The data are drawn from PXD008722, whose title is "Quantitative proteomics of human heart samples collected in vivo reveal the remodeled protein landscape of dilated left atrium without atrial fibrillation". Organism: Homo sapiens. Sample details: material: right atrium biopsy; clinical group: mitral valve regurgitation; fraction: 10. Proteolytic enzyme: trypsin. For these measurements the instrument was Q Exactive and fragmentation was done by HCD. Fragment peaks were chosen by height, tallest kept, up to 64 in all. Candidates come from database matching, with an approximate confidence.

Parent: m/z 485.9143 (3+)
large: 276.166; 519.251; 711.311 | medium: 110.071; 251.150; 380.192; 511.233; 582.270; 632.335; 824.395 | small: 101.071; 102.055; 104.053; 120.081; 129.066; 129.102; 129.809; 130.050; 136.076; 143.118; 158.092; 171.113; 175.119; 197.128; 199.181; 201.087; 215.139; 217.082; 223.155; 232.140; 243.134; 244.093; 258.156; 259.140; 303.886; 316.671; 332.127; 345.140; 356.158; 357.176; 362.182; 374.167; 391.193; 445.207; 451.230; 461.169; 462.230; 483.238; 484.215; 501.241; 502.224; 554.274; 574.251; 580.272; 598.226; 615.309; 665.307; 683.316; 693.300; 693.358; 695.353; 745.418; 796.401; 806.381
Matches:
  HLEMAEILGADTR: 0.99
Molecular formula: C61H102N18O21S; Monoisotopic mass: 1454.7188 Da; Protein: Hydroxyacid-oxoacid transhydrogenase, mitochondrial (ADHFE1, Q8IWW8); Position in protein: 380-392
Ions assigned:
| m/z | ion |
|---|---|
| 101.071 | internal-GA-CO |
| 102.055 | imm(E) |
| 104.053 | imm(M) |
| 110.071 | imm(H) |
| 129.066 | internal-GA |
| 143.118 | internal-LG-CO |
| 158.092 | y1-NH3 |
| 171.113 | internal-LG |
| 175.119 | y1 |
| 201.087 | internal-AE |
| 215.139 | internal-LE-CO |
| 217.082 | internal-DT |
| 223.155 | a2 |
| 243.134 | internal-LE |
| 244.093 | internal-GAD |
| 251.150 | b2 |
| 258.156 | y2-H2O |
| 259.140 | y2-NH3 |
| 276.166 | y2 |
| 316.671 | y6(2+) |
| 332.127 | internal-EMA |
| 345.140 | internal-GADT |
| 356.158 | b6(2+) |
| 357.176 | internal-LGAD |
| 362.182 | b3-H2O |
| 374.167 | y3-NH3 |
| 380.192 | b3 |
| 391.193 | y3 |
| 445.207 | y4-NH3 |
| 461.169 | internal-EMAE |
| 462.230 | y4 |
| 483.238 | a4 |
| 501.241 | y5-H2O |
| 502.224 | y5-NH3 |
| 511.233 | b4 |
| 519.251 | y5 |
| 554.274 | a5 |
| 582.270 | b5 |
| 615.309 | y6-NH3 |
| 632.335 | y6 |
| 683.316 | a6 |
| 693.300 | b6-H2O |
| 711.311 | b6 |
| 745.418 | y7 |
| 796.401 | a7 |
| 806.381 | b7-H2O |
| 824.395 | b7 |